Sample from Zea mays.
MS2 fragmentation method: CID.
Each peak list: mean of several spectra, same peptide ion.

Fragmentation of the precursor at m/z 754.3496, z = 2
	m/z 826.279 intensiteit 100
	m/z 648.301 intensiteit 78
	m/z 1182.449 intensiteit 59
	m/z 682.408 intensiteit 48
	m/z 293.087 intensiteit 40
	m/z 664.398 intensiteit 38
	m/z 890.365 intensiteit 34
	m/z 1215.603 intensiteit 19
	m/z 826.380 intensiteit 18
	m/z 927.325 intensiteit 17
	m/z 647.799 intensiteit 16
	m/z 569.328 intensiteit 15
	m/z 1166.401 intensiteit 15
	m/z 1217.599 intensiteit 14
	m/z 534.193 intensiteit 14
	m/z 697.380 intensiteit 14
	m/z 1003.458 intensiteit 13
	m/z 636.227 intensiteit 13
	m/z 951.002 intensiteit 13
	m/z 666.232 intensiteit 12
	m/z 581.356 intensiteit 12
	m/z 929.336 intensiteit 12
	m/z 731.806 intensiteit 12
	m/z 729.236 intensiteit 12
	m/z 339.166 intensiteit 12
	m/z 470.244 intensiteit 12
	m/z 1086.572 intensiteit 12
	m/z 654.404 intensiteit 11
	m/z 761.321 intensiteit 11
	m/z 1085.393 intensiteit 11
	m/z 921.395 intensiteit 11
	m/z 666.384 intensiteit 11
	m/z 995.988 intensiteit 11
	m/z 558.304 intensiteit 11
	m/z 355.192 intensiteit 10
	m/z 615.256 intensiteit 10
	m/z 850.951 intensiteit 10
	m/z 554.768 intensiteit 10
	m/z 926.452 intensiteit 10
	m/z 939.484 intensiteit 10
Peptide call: VIIPGTTPC(+57.02)FEC(+57.02)N 99%
PTMs: carbamidomethylation on C9 and carbamidomethylation on C12 | Theoretical neutral mass: 1506.6847 Da
Explained peaks:
m/z 293.087: y2+
m/z 729.236: y5+
m/z 826.279: y6+
m/z 927.325: y7+
m/z 1085.393: y9+
m/z 1182.449: y10+
m/z 581.356: b6+
m/z 682.408: b7+
m/z 939.484: b9+
m/z 1086.572: b10+
m/z 1215.603: b11+
m/z 664.398: b7-H2O+
m/z 654.404: a7+
m/z 534.193: PC(+57.02)FE internal